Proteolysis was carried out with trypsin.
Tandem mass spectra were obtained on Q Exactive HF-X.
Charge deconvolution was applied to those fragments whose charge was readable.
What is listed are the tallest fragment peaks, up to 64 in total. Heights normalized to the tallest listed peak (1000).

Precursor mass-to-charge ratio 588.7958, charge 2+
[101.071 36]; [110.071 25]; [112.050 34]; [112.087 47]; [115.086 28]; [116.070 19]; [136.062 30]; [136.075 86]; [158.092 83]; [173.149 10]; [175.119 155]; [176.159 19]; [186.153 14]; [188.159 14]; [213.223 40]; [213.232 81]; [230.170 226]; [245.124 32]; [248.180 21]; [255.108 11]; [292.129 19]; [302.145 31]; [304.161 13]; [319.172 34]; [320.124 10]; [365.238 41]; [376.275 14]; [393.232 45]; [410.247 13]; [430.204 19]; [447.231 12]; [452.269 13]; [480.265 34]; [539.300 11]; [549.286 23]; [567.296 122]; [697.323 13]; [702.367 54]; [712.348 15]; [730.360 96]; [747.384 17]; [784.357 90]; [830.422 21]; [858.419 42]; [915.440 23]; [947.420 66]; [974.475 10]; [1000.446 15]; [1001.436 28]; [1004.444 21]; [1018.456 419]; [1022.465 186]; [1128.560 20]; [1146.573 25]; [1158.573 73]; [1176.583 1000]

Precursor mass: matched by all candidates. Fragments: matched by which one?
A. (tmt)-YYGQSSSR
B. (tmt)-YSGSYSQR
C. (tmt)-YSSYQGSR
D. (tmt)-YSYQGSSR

The peptide is (tmt)-YSSYQGSR (C). The b and y ion matches total 4 for A, 5 for B, 11 for C and 6 for D.

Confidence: firm
What each peak is:
| m/z | ion |
|---|---|
| 1176.583 | prec |
| 230.170 | intact tag |
| 175.119 | y1 |
| 567.296 | b3 |
| 730.360 | b4 |
| 784.357 | y7 |
| 136.075 | immonium Y |
| 158.092 | y1-NH3 |
| 702.367 | a4 |
| 112.087 | immonium R-NH3 |
| 393.232 | b1 |
| 858.419 | b5 |
| 365.238 | a1 |
| 101.071 | immonium Q |
| 319.172 | y3 |
| 480.265 | b2 |
| 245.124 | y2-NH3 |
| 302.145 | y3-NH3 |
| 915.440 | b6 |
| 549.286 | b3-H2O |
| 830.422 | a5 |
| 430.204 | y4-NH3 |
| 712.348 | b4-H2O |
| 697.323 | y6 |
| 452.269 | a2 |
| 447.231 | y4 |
| 539.300 | a3 |